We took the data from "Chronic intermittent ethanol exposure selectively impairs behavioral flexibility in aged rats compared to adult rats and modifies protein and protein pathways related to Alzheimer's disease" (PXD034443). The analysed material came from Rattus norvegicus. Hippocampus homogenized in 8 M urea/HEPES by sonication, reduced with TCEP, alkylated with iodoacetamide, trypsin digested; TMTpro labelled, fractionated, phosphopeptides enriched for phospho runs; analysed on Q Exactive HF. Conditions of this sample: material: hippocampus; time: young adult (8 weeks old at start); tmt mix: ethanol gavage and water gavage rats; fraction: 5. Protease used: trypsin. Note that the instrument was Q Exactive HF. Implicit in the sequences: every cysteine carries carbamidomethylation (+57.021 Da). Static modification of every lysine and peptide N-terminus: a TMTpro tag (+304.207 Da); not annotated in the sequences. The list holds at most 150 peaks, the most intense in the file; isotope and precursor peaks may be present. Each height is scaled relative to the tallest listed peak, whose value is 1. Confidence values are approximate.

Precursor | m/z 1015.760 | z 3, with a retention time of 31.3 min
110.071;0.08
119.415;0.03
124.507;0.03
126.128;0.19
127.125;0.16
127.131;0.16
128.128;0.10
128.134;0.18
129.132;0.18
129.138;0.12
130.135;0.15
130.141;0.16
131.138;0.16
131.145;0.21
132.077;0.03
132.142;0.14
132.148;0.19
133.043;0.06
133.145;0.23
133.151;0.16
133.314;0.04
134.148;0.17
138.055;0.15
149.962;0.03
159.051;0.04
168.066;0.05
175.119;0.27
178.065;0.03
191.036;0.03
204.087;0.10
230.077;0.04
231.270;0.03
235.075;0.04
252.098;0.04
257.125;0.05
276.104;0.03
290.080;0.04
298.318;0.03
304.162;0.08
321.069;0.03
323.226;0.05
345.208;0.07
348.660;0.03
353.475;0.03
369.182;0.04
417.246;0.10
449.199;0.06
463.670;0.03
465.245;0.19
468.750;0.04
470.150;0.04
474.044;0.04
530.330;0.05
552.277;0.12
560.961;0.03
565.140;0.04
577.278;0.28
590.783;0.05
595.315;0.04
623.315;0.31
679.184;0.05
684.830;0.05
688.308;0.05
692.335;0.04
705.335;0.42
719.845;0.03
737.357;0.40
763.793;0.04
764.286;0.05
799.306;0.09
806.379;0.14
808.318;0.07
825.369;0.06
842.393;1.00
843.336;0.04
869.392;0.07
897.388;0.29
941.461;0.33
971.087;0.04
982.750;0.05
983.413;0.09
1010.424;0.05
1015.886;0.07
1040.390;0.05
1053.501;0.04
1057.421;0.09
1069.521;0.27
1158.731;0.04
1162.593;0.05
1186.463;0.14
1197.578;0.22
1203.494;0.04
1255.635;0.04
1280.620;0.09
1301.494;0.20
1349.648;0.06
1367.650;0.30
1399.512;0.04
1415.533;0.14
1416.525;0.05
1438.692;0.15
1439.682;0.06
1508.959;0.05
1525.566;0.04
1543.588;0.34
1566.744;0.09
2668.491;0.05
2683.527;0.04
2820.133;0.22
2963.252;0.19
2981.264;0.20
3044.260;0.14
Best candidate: CSANCCEDNQASM(ox)QQVHQCIER
Conf.: 99%
Mods: oxidation on M13
Formula: C110[13C]7H190N38[15N]2O45S5
Calculated monoisotopic mass: 3044.2588 Da
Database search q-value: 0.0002
Protein match: Protein FAM136A (Fam136a, B0BN94)
Protein positions: 35-56
Precursor neutral mass: 3044.258 Da
Residues the ladder does not order: A11-M13
Fragment annotation:
  842.393 y6
  705.335 y5
  737.357 b4
  1543.588 b10
  941.461 y7
  623.315 b3
  1367.650 y11-CH4SO
  897.388 b5
  577.278 y4
  175.119 y1
  1069.521 y8
  133.145 reporter
  1197.578 y9
  131.145 reporter
  1301.494 b8
  126.128 reporter
  465.245 b1
  132.148 reporter
  129.132 reporter
  128.134 reporter
  134.148 reporter
  127.125 reporter
  127.131 reporter
  130.141 reporter
  131.138 reporter
  133.151 reporter
  1438.692 y12-CH4SO
  130.135 reporter
  1186.463 b7
  132.142 reporter
  1415.533 b9
  552.277 b2
  129.138 reporter
  128.128 reporter
  417.246 y3
  1057.421 b6
  1280.620 y10-CH4SO
  1566.744 y13-CH4SO
  304.162 y2
  110.071 imm(H)
  869.392 a5
  825.369 y6-NH3
  133.043 imm(C(cam))
  590.783 y9-NH3^2
  1040.390 b6-NH3
  1416.525 b9 isotope
  688.308 y5-NH3
  257.125 int. QQ
  565.140 int. CCED
  290.080 int. CE
  230.077 int. DN
  595.315 a3
  235.075 int. SM(ox)
  321.069 int. CC
  276.104 int. M(ox)Q